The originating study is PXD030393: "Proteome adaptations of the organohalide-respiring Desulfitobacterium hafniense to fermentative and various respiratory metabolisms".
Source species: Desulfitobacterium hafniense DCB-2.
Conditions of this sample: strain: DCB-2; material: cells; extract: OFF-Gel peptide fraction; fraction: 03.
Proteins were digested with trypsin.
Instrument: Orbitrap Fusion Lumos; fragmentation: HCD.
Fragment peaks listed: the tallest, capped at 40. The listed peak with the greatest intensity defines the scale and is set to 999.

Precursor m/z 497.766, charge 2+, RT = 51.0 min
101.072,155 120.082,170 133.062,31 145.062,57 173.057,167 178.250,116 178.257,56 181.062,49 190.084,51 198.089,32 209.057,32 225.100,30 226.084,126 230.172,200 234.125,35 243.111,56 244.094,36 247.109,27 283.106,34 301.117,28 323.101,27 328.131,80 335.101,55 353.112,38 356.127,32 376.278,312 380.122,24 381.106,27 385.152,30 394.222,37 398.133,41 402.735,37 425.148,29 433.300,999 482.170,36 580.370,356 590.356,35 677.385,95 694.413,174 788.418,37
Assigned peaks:
101.072: Imm-Q
120.082: Imm-F
145.062: a2
173.057: b2
230.172: tag ion
243.111: internal QN
244.094: internal DQ
283.106: b3-H2O
301.117: b3
376.278: y1
398.133: b4-NH3
433.300: y2
580.370: y3
677.385: y4-NH3
694.413: y4
Likeliest peptide: GDQNFGK[+229.1629], probability 0.98
Mods: a TMT 6/10/11-plex tag on K7 | Calculated mass: 993.5082 Da | Intensity explained: 72% | Bond coverage: 5 of 6 | Species: Desulfitobacterium hafniense | Precursor neutral mass: 993.517 Da | Stretches of unproven order: G1-D2